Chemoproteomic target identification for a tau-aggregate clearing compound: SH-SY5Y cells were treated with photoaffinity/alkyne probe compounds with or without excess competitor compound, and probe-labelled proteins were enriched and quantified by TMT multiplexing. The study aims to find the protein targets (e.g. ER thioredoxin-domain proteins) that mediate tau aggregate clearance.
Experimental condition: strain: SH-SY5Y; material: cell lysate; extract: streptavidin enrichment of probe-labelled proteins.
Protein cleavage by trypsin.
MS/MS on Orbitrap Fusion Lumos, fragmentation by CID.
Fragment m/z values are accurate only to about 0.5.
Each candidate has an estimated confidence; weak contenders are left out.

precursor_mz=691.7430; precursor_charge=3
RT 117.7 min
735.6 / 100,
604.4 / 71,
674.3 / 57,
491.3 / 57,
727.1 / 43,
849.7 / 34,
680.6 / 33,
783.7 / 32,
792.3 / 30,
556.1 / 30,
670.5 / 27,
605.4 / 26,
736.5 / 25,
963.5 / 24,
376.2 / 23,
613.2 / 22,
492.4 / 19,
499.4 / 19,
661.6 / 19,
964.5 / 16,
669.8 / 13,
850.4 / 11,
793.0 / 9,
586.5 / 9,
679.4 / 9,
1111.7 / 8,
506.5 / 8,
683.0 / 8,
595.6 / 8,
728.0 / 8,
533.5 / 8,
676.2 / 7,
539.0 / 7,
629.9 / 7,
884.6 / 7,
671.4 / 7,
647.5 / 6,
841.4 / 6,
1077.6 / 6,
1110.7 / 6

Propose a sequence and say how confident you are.
VADK[TMT6plex]IQLINNMLDK[TMT6plex] (99%)

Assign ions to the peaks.
376.2 y1 +K[TMT6plex]
491.3 y2 +D
604.4 y3 +L
963.5 y6 +NNM
539.0 y7^2+ +I
595.6 y8^2+ +L
884.6 b6
499.4 b7^2+ +L
1110.7 b8 +I
556.1 b8^2+
613.2 b9^2+ +N
669.8 b10^2+ +N
735.6 b11^2+ +M
792.3 b12^2+ +L
849.7 b13^2+ +D
586.5 y8-18^2+ or y3-18
492.4 y2 13C
605.4 y3 13C
964.5 y6 13C